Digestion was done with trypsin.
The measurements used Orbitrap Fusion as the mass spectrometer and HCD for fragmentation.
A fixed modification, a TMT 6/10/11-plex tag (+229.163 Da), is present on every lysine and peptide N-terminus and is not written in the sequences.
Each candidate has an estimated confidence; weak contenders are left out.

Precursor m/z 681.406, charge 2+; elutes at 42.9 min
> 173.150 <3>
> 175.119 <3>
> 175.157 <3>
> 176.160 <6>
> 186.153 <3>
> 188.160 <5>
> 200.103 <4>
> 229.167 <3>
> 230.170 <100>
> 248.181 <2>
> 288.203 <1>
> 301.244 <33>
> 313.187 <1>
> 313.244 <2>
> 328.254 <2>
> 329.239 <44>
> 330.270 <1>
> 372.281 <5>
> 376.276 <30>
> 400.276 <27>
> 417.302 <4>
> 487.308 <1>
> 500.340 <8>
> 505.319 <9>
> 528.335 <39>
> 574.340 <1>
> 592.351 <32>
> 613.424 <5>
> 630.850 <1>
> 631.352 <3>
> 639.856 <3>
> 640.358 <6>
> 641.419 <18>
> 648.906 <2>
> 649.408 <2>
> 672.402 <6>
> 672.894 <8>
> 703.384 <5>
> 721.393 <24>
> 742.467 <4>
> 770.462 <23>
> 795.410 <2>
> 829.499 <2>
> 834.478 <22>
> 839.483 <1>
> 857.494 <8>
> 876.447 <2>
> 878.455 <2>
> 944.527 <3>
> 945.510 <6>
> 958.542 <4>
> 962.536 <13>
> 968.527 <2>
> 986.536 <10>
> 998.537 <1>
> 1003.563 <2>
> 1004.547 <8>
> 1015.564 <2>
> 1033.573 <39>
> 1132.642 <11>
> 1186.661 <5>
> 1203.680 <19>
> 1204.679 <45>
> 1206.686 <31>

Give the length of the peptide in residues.
Length: 8 residues.

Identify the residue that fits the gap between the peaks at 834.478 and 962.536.
The difference is 128.058, which corresponds to glutamine (Q), residue mass 128.059.

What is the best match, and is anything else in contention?
VAQLESEK
Estimated probability: 99%

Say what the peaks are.
200.103 = internal-AQ, 230.170 = cleaved tag, 301.244 = a1, 313.187 = internal-AQL, 329.239 = b1, 372.281 = a2, 376.276 = y1, 400.276 = b2, 487.308 = y2-H2O, 500.340 = a3, 505.319 = y2, 528.335 = b3, 574.340 = y3-H2O, 592.351 = y3, 613.424 = a4, 641.419 = b4, 672.402 = prec-H2O(2+), 672.894 = prec-NH3(2+), 703.384 = y4-H2O, 721.393 = y4, 742.467 = a5, 770.462 = b5, 829.499 = a6, 834.478 = y5, 839.483 = b6-H2O, 857.494 = b6, 944.527 = y6-H2O, 945.510 = y6-NH3, 958.542 = a7, 962.536 = y6, 968.527 = b7-H2O, 986.536 = b7, 1015.564 = y7-H2O, 1033.573 = y7